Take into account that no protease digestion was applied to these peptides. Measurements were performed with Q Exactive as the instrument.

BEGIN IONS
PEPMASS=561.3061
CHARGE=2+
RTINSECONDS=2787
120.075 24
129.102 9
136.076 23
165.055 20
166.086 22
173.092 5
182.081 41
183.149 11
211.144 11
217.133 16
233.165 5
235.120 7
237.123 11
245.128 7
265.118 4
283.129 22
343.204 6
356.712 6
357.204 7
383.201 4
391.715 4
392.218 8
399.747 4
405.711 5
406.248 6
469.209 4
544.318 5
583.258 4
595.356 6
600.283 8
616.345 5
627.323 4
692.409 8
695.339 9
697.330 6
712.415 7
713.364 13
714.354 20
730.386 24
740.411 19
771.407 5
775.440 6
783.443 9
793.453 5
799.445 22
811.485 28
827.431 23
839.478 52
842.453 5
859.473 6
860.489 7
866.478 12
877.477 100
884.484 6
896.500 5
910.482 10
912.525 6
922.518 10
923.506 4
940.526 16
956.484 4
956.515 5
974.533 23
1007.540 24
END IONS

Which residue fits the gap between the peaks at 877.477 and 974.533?
The peaks are 97.056 apart, matching proline (P) with residue mass 97.053.

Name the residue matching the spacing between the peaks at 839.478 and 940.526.
Spacing 101.048 -> threonine (T), residue mass 101.048.

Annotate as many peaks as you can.
877.48 y7, 839.48 b7, 182.08 y1, 811.49 a7, 974.53 y8, 136.08 imm(Y), 283.13 y2, 740.41 b6, 940.53 b8, 217.13 a2, 922.52 b8-H2O, 692.41 int. PPREIV, 712.42 a6, 245.13 b2, 595.36 int. PREIV, 859.47 y7-H2O, 912.53 a8, 956.52 y8-H2O, 265.12 y2-H2O, 923.51 b8-NH3, 627.32 b5, 383.20 int. PRE

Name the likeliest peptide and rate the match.
FPPREIVTY
Reliability: fairly high, 90%
Not ruled out: NPYKNLPIY (very low, 5%)
The fragments do not clearly separate these candidates.